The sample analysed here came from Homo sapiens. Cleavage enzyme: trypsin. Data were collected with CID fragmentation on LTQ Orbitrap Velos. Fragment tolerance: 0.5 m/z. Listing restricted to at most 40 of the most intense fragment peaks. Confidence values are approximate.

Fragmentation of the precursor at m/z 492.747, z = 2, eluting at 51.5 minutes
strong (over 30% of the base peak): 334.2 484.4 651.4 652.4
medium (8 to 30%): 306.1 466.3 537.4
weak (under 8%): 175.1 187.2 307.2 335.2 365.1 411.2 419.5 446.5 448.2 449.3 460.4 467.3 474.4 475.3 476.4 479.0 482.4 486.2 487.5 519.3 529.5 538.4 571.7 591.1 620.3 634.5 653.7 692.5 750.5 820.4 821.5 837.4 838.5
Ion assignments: 306.1 a2 | 334.2 b2 | 448.2 b3 | 466.3 y4 | 467.3 y4 isotope | 519.3 b4 | 537.4 y5 | 538.4 y5 isotope | 620.3 b5 | 651.4 y6 | 652.4 y6 isotope | 750.5 b6-NH3 | 837.4 y7
ID: FWNATFAK
Conf.: 0.99
Alternative assignments: -
Matched intensity: 69%
Backbone bonds with an ion: 5 of 7
From protein: Telomere-associated protein RIF1 (RIF1, Q5UIP0)
Location: 934-941
Protein's organism: Homo sapiens
Observed mass: 983.479 Da
Termini: one end was not made by the enzyme